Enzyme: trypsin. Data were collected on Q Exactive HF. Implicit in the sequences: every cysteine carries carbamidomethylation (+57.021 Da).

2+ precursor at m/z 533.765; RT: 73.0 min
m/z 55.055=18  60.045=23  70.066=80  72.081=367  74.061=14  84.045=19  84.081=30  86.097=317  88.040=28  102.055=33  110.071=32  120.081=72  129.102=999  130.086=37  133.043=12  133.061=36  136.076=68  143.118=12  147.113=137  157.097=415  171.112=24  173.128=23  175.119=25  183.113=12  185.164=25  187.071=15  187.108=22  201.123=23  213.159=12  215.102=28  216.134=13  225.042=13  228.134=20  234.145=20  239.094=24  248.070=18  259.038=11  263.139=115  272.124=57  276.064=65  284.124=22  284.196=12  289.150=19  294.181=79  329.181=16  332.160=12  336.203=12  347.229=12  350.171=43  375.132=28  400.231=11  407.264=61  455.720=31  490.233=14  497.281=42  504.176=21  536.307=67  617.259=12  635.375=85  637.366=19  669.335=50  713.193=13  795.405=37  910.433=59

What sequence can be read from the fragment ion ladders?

The precursor ion (m/z 533.765, charge 2+) has a neutral mass of 1065.515 Da.

Take water plus a proton (19.018) as the start and read the y series from the C-terminus:
y1 147.113: +128.095 = K
y2 294.181: +147.068 = F
y3 407.264: +113.083 = L/I
y4 536.307: +129.043 = E
y5 635.375: +99.068 = V
y6 795.405: +160.030 = C(+57.02)
y7 910.433: +115.028 = D
Subtract the last y ion from the whole peptide (MH+): 156.09 = a gap, perhaps R, or G + V

b series from the N-terminal end, starting value H+ (1.007):
b ion 157.097: +156.090 = a gap, perhaps R, or G + V
b ion 272.124: +115.027 = D

Result: [gap 156.090]DCVELFK, incomplete where a mass is shown. L stands for leucine or isoleucine, which have the same mass.

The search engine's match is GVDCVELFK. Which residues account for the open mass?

156.090 Da is GV, whose residues add up to 156.090.
Calculated mass 1065.516 Da; observed 1065.515 Da.

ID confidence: 99%
Identified fragments: {"72.081": "imm(V)", "84.045": "imm(E-H2O)", "84.081": "imm(K-NH3)", "86.097": "imm(L/I)", "88.040": "imm(D)", "102.055": "imm(E)", "120.081": "imm(F)", "129.102": "a2", "130.086": "y1-NH3", "133.043": "imm(C(cam))", "147.113": "y1", "157.097": "b2", "187.108": "int. VD-CO", "215.102": "int. VD", "248.070": "int. DC-CO", "272.124": "b3", "276.064": "int. DC", "294.181": "y2", "375.132": "int. VDC", "407.264": "y3", "455.720": "y7²⁺", "504.176": "int. DCVE", "536.307": "y4", "635.375": "y5", "795.405": "y6", "910.433": "y7"}